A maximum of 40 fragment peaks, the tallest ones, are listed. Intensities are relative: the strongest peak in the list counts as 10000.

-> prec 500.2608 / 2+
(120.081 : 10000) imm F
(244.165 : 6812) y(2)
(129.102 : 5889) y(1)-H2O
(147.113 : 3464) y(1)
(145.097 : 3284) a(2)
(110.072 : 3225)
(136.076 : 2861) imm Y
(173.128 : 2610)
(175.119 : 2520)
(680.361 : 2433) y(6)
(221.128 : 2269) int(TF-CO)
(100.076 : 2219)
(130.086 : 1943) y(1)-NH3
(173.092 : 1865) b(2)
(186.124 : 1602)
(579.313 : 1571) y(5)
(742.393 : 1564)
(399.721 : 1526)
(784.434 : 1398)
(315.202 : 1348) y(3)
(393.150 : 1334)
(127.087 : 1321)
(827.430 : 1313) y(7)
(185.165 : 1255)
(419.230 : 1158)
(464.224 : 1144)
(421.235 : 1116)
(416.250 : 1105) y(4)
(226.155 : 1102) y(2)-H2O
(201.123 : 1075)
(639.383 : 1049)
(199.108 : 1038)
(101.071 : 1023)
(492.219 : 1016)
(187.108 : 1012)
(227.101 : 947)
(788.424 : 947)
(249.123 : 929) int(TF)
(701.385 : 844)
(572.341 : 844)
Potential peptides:
1) ATFTYTAPK (very strong)
Elemental formula: C47H70N10O14 | Matched intensity: 59% | Cleavages seen: 7 of 8 | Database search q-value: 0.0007 | Protein: Methionine--tRNA ligase, cytoplasmic (MetRS, Q8MRS4) | Protein's organism: Drosophila melanogaster | Observed mass: 998.507 Da

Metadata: Source species: Drosophila melanogaster. Protein digestion was performed with trypsin. Run on Q Exactive, fragmented with HCD.